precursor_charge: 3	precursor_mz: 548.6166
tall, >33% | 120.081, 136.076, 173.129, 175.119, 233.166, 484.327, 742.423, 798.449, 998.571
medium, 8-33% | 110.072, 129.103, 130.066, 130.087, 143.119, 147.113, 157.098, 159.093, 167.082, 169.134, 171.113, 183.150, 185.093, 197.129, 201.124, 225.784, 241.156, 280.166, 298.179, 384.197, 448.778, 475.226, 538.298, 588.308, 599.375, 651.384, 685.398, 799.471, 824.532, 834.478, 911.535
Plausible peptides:
  EWLSDSAIGSNPVLR - 0.90
PTMs: none
Chemical formula: C72H114N20O24
Intensity explained: 18%
Backbone bonds with an ion: 4 of 14
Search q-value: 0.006
Annotated peaks:
* 159.093 = W immonium
* 175.119 = y1
* 484.327 = y4
* 685.398 = y6
* 742.423 = y7

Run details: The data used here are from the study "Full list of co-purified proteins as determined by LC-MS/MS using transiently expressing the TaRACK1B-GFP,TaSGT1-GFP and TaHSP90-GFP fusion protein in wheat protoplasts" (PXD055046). This one is from Triticum aestivum. Protoplasts harvested 16 h after transfection, lysed, immunoprecipitated on beads, glycine elution; SDS lysis, overnight trypsin digestion, C18 desalting; nanoLC (Easy nLC) Q Exactive LC-MS/MS, data-dependent acquisition. Sample conditions: material: protoplasts; genotype: transient expression of TaSGT1-GFP; treatment: bait TaSGT1-GFP; time: 16 h after transfection; extract: immunoprecipitation eluate. The digesting enzyme was trypsin. These are HCD spectra.